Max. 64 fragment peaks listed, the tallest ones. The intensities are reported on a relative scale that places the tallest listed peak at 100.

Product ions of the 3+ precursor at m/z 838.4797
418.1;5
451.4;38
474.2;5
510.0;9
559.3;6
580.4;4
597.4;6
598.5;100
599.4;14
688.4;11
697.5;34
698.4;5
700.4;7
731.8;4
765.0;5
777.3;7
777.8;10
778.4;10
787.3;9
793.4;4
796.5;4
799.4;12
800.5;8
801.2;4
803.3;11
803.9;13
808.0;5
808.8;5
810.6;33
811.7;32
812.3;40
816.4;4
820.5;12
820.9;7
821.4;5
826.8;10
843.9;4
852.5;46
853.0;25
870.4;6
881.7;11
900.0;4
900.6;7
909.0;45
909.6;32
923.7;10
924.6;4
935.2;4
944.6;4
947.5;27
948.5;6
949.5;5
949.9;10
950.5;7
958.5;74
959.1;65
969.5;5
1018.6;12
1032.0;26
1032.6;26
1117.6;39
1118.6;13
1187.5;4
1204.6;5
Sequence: [+304.2071]-GQESAGIAVSNGSQILVFK[+304.2071] (prob. 99%)
Elemental formula: C99[13C]14H187N25[15N]4O34
Monoisotopic mass: 2512.4146 Da
Error: +1.0 ppm
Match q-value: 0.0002
Protein match: Amidophosphoribosyltransferase (purF, A0A291QBS5)
Residues: 105-123
Species: Streptomyces formicae
Measured neutral mass: 2512.417 Da
Explained peaks:
* 451.4 = y1
* 598.5 = y2
* 697.5 = y3
* 810.6 = y4
* 923.7 = y5
* 947.5 = b7
* 1018.6 = b8
* 510.0 = b8++
* 1117.6 = b9
* 559.3 = b9++
* 1204.6 = b10
* 852.5 = b15++
* 909.0 = b16++
* 958.5 = b17++
* 1032.0 = b18++
* 580.4 = y2-H2O
* 816.4 = b6-H2O
* 900.0 = b16-H2O++
* 688.4 = b4-H2O or b12++
* 599.4 = y2 M+1
* 698.4 = y3 M+1
* 924.6 = y5 M+1
* 948.5 = b7 M+1
* 1118.6 = b9 M+1

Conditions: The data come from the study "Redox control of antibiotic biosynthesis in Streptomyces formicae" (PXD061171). Organism of origin: Streptomyces formicae. Sample details: material: whole-cell biomass; medium: SFM agar; time: 5 days growth. Digestion: trypsin. Spectra were recorded on Orbitrap Eclipse using CID fragmentation. Low-resolution MS/MS; allow 0.5 m/z on fragment masses.